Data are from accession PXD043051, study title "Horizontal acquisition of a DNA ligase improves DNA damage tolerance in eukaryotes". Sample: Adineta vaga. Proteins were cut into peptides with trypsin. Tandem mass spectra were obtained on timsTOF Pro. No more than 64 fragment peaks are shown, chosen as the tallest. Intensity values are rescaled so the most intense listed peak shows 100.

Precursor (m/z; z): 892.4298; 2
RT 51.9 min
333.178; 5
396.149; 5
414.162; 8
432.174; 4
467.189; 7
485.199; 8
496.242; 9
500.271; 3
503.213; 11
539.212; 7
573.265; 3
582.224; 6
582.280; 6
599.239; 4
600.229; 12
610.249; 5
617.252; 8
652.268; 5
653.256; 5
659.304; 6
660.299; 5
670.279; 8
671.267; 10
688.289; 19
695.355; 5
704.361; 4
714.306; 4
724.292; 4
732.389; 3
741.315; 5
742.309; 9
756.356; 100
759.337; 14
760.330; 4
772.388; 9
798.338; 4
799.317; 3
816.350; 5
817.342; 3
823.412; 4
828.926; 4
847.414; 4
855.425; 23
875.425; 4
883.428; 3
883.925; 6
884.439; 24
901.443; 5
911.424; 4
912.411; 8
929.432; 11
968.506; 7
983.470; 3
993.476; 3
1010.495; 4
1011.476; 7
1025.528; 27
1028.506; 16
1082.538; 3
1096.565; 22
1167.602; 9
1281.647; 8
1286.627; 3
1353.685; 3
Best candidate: ADGSTANAAGLVPYYDAK
Reliability: 0.99
Mods: none; Molecular formula: C78H118N20O28; Error: +1.5 ppm; Intensity explained: 77%; Precursor neutral mass: 1782.845 Da
Matched peaks:
333.178,y(3)
414.162,b(5)-H2O
432.174,b(5)
485.199,b(6)-H2O
496.242,y(4)
503.213,b(6)
539.212,internal PYYD
599.239,b(7)-H2O
600.229,b(7)-NH3
610.249,internal PYYDA
617.252,b(7)
659.304,y(5)
660.299,a(8)
670.279,b(8)-H2O
671.267,b(8)-NH3
688.289,b(8)
741.315,b(9)-H2O
742.309,b(9)-NH3
756.356,y(6)
759.337,b(9)
798.338,b(10)-H2O
799.317,b(10)-NH3
816.350,b(10)
855.425,y(7)
883.428,parent-H2O^2+
883.925,parent-NH3^2+
901.443,a(11)
911.424,b(11)-H2O
912.411,b(11)-NH3
929.432,b(11)
968.506,y(8)
1010.495,b(12)-H2O
1011.476,b(12)-NH3
1025.528,y(9)
1028.506,b(12)
1096.565,y(10)
1167.602,y(11)
1281.647,y(12)